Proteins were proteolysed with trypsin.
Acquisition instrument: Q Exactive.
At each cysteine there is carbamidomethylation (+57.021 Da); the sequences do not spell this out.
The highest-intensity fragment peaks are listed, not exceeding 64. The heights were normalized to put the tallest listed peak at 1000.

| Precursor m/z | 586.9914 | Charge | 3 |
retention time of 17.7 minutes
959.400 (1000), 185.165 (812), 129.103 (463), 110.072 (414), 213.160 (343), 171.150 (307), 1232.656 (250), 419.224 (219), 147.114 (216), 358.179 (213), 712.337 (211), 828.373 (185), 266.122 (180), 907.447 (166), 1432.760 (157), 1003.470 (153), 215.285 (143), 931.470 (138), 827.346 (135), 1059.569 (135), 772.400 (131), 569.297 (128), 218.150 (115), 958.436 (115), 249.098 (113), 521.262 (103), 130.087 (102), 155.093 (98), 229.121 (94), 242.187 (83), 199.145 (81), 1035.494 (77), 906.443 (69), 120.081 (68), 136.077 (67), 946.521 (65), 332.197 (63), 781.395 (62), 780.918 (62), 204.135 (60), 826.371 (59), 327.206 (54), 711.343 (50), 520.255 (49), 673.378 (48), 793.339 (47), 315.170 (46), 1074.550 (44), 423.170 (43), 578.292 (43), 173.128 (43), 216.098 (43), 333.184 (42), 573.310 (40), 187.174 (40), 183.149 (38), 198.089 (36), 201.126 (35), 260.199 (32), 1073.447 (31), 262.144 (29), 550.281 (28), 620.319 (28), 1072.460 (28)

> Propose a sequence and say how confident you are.
VVQSISAQQEKETIAK
Chance of being right: 99%
Lower-ranked matches: nothing close

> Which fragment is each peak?
147.114 is y1 | 218.150 is y2 | 946.521 is y8 | 573.310 is y10++ | 1232.656 is y11 | 673.378 is y12++ | 1432.760 is y13 | 780.918 is y14++ | 199.145 is b2 | 327.206 is b3 | 129.103 is y1-H2O | 130.087 is y1-NH3 | 201.126 is y2-NH3 | 772.400 is y14-NH3++ | 171.150 is a2

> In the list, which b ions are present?
b2 and b3.